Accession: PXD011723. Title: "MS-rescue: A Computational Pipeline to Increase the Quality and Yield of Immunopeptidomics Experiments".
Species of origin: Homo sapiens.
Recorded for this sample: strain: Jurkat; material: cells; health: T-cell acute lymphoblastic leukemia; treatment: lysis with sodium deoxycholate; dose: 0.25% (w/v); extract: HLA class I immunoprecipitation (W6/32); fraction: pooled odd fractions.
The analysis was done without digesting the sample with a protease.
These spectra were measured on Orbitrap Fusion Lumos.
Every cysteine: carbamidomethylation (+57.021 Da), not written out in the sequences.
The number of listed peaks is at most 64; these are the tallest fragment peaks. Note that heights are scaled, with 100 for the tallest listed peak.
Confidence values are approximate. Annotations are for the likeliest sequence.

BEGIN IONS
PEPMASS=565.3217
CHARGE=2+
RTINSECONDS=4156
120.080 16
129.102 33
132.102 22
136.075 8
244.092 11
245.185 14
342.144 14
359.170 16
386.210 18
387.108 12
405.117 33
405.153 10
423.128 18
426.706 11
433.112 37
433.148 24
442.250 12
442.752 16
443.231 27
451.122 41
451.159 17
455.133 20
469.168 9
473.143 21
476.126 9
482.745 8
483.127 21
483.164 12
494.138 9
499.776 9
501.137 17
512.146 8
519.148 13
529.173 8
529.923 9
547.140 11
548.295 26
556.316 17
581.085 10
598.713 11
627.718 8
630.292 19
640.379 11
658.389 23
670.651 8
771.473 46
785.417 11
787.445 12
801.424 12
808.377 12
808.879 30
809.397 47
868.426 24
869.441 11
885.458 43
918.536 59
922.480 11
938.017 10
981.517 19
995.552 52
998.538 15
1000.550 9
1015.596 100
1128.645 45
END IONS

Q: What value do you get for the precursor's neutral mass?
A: Neutral mass = 2 × (m/z − 1.00728) = 1128.629 Da.

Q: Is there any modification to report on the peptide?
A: No, nothing to report.

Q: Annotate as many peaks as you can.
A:
y1 +L	132.10
y2 +L	245.19
y5 +RQE	658.39
y6 +L	771.47
y7 +F	918.54
y8 +P	1015.60
b3 +NPF	359.17
b7	885.46
b7^2+	443.23
b8 +L	998.54
b8^2+	499.78
y5-H2O	640.38
b3-NH3	342.14
b7-NH3	868.43
b8-NH3	981.52
prec-H2O^2+	556.32
immonium F	120.08

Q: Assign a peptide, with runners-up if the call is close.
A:
- NPFLRQELL - 0.99